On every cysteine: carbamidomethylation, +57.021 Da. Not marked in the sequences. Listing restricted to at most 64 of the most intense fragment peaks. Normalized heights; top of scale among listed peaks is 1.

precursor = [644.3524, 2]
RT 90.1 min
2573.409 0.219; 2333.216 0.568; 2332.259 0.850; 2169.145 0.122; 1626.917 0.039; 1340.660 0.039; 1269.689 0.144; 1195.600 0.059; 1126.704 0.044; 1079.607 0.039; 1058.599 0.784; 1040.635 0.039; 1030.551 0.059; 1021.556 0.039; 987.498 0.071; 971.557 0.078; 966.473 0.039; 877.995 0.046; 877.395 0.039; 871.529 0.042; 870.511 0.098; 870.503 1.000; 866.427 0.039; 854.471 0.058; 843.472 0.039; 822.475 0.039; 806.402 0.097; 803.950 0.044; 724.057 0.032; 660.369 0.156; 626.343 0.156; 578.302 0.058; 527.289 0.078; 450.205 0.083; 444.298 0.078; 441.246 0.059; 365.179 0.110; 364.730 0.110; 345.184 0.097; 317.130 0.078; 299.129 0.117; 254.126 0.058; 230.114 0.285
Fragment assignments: y4+ (444.298), y6+ (660.369), y8+ (870.503), y9+ (971.557), y10+ (1058.599), b2+ (230.114), b3-H2O+ (299.129)
Likeliest peptide: TQSTPLSEVIGR
Match probability: 90%
Next best: none in contention
Mods: none | Elemental formula: C54H94N16O20 | Intensity explained: 39% | Bond coverage: 5 of 11 | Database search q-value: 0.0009

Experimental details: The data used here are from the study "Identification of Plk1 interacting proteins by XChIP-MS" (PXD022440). The sample was taken from Xenopus laevis. The study asks which chromatin-bound and nuclear proteins interact with Polo-like kinase 1 during unperturbed DNA replication in Xenopus egg extracts. Sperm nuclei replicated in extract for 15 or 60 minutes were cross-linked, their chromatin was sheared, and it was immunoprecipitated with anti-Plk1 or pre-immune control serum before shotgun proteomics. The sample: material: chromatin immunoprecipitate from sperm nuclei replicated in egg extract; extract: formaldehyde cross-linked chromatin immunoprecipitation, in-gel tryptic digest. Cleavage enzyme: trypsin. Instrument used: TripleTOF 4600.